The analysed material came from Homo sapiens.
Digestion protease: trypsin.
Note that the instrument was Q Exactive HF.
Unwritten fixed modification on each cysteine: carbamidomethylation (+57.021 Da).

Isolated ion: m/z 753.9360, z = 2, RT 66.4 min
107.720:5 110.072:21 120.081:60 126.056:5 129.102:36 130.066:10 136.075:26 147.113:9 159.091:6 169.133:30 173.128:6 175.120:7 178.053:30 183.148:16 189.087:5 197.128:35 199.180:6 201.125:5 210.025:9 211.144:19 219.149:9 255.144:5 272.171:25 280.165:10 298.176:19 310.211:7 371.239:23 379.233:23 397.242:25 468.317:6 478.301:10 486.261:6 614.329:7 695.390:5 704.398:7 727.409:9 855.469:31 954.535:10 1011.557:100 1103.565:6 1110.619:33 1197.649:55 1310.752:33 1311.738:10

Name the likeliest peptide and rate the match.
{"VPLSVGVQLQDVPR": "secure, 99%"}

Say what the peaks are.
169.133 a2 | 173.128 int LS-CO | 175.120 y1 | 183.148 int PL-CO | 197.128 b2 | 201.125 int LS | 211.144 int PL | 255.144 y2-NH3 | 272.171 y2 | 280.165 int PLS-H2O | 298.176 int PLS | 310.211 b3 | 371.239 y3 | 379.233 b4-H2O | 397.242 b4 | 478.301 b5-H2O | 486.261 y4 | 614.329 y5 | 695.390 y13-H2O++ | 704.398 y13++ | 727.409 y6 | 855.469 y7 | 954.535 y8 | 1011.557 y9 | 1110.619 y10 | 1197.649 y11 | 1310.752 y12